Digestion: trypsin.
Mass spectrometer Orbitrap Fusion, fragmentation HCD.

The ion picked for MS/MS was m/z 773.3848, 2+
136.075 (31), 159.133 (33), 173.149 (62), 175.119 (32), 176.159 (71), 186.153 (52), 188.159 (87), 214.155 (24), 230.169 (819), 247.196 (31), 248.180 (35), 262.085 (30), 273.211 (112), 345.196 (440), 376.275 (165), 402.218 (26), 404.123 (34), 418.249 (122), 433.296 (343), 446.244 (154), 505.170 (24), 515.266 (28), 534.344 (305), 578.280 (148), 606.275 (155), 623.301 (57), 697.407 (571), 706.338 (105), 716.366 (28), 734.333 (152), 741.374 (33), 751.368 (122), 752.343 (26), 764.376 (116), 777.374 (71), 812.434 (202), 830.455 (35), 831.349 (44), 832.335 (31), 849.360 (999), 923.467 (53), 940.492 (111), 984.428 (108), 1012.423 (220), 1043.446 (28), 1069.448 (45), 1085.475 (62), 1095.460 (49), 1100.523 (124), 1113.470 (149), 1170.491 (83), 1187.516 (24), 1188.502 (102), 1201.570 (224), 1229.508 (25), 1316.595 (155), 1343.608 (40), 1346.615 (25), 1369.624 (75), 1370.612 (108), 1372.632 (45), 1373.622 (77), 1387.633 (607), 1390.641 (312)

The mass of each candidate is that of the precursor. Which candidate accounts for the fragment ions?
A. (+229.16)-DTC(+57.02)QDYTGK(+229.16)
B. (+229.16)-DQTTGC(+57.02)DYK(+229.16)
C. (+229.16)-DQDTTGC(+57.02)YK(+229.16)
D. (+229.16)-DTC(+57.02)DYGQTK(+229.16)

A, that is, (+229.16)-DTC(+57.02)QDYTGK(+229.16). The b and y ions that match come to 16 for A, 4 for B, 4 for C and 9 for D.

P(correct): 99%
Peak identities:
y1: 376.275
y2: 433.296
y3: 534.344
y4: 697.407
y5: 812.434
y6: 940.492
y7: 1100.523
y8: 1201.570
b1: 345.196
b2: 446.244
b3: 606.275
b4: 734.333
b5: 849.360
b6: 1012.423
b7: 1113.470
b8: 1170.491
y6-NH3: 923.467
b5-H2O: 831.349
b5-NH3: 832.335
b7-H2O: 1095.460
a2: 418.249
a3: 578.280
a4: 706.338
a6: 984.428
a7: 1085.475
prec-H2O^2: 764.376
int. TC(+57.02): 262.085
int. C(+57.02)QD: 404.123
int. TC(+57.02)QD: 505.170
immonium Y: 136.075
cleaved tag: 230.169